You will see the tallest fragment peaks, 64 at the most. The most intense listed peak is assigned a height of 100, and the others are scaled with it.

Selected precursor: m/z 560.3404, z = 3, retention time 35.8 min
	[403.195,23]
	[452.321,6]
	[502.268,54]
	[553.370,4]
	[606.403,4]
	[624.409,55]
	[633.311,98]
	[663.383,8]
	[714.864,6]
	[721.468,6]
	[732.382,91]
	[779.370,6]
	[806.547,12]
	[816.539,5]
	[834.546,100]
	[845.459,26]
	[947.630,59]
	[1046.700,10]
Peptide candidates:
1. KPLITAPLIVMVNNR (confident, 99%)
Molecular formula: C76H135N21O19S
Mass error: +1.8 ppm
Peak annotations:
  452.321 b4
  502.268 y4
  553.370 b5
  606.403 b6-H2O
  624.409 b6
  633.311 y5
  721.468 b7
  732.382 y6
  806.547 a8
  816.539 b8-H2O
  834.546 b8
  845.459 y7
  947.630 b9
  1046.700 b10

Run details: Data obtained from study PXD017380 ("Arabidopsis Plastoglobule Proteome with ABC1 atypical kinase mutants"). Sample source (organism): Arabidopsis thaliana. Conditions of this sample: strain: Col-0; time: 2.5 weeks growth; medium: soil, 16 hour photoperiod. The protease here was trypsin. Data acquired on Q Exactive.